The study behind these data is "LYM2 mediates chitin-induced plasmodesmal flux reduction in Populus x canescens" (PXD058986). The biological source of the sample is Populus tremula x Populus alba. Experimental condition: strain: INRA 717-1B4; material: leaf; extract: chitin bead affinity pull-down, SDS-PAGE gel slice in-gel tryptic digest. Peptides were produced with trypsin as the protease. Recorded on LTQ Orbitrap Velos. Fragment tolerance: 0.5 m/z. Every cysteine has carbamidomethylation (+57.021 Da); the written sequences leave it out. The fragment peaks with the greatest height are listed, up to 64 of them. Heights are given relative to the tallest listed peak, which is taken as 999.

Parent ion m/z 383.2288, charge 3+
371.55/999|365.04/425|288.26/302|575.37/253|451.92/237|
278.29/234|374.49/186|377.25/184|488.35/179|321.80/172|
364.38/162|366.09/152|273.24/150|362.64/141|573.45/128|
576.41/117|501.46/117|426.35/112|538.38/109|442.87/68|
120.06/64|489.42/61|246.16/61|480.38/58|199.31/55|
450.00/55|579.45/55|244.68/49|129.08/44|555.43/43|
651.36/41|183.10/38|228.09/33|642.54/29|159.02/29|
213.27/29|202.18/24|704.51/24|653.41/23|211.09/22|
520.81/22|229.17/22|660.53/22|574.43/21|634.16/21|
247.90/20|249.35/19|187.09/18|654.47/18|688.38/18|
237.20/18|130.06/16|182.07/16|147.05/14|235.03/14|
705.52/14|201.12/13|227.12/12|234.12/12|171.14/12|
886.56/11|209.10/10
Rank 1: KVPTFSLEVK, 99%
Modified residues: none; Bonds covered: 4 of 9; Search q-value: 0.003; Precursor neutral mass: 1146.665 Da; Stretches of unproven order: K1-T4, L7-E8, V9-K10
Assigned peaks:
246.16 → y2+
488.35 → y4+
244.68 → y4++
575.37 → y5+
288.26 → y5++
426.35 → b4+
573.45 → b5+
660.53 → b6+
129.08 → y1-H2O+
211.09 → b2-NH3+
555.43 → b5-H2O+
278.29 → b5-H2O++
321.80 → b6-H2O++
442.87 → b8-H2O++
451.92 → b8++ or y8-H2O++
501.46 → b9++ or y9-H2O++
377.25 → precursor-H2O+++
120.06 → immonium F
489.42 → y4+ 13C
574.43 → b5+ 13C
576.41 → y5+ 13C